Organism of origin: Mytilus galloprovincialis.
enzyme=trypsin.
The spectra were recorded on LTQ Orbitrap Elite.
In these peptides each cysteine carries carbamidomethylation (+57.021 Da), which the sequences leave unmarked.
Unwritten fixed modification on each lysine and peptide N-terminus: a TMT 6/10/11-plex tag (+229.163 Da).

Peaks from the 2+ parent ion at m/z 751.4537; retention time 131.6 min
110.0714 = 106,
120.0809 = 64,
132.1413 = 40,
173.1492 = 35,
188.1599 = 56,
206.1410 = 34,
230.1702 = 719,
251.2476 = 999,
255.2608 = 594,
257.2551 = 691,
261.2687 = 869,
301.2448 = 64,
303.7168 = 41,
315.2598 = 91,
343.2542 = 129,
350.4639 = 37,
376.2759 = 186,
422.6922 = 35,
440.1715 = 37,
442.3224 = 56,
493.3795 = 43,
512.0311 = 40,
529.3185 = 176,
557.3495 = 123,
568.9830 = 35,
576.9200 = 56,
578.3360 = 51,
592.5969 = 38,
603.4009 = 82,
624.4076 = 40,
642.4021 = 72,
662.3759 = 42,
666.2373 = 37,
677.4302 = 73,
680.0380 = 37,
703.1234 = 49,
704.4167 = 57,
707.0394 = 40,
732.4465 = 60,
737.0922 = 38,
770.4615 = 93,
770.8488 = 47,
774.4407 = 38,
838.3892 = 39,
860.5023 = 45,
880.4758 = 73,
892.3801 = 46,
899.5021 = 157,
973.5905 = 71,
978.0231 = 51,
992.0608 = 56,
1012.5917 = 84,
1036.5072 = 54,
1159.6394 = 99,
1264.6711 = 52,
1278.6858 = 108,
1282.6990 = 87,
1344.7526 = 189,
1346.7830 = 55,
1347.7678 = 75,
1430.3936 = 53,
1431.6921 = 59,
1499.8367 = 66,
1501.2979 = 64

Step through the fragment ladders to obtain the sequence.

The precursor sits at m/z 751.4537 with charge 2+, so the neutral mass is 1500.893 Da.

Start at 19.018 (water plus a proton) and follow the y series from the C-terminus:
y1 376.2759: +357.2581 = K(+229.16)
y3 603.4009: +227.1250 = tentatively A + R, or L/I + N, or Q + V, order unknown
y4 732.4465: +129.0456 = E
y5 860.5023: +128.0558 = Q
y6 973.5905: +113.0882 = L/I
y8 1159.6394: +186.0489 = tentatively A + D, or E + G, order unknown
Subtract the last y ion from the whole peptide (MH+): 342.26 = L/I with the terminal +229.16

b ladder as read from the N-terminus, with a proton (1.007) as the base:
b1 343.2542: +342.2469 = L/I with the terminal +229.16
b(n) 529.3185: +186.0643 = tentatively W, or A + D, or E + G, order unknown
b(n) 642.4021: +113.0836 = L/I
b(n) 770.4615: +128.0594 = Q
b(n) 899.5021: +129.0406 = E
b(n) 1012.5917: +113.0896 = L/I
What is left from the last b ion to MH+ less water: 471.30 = tentatively K(+229.16) + N, order unknown

Across the two ladders, b 1012.5917 to the complement of y 376.2759: 114.04 = N

These singly charged ions give only part of the sequence: L[gap 186.0643]LQELNK. Any L could be I.

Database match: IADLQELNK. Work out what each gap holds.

186.0643 = AD (calculated 186.064)
Peptide mass: 1500.892 Da (calculated).

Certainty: 0.99
Annotated peaks: tag ion (230.1702); a1 (315.2598); b1 (343.2542); y1 (376.2759); b3 (529.3185); y3 (603.4009); b4 (642.4021); y4 (732.4465); b5 (770.4615); y5 (860.5023); b6 (899.5021); y6 (973.5905); b7 (1012.5917); y8 (1159.6394)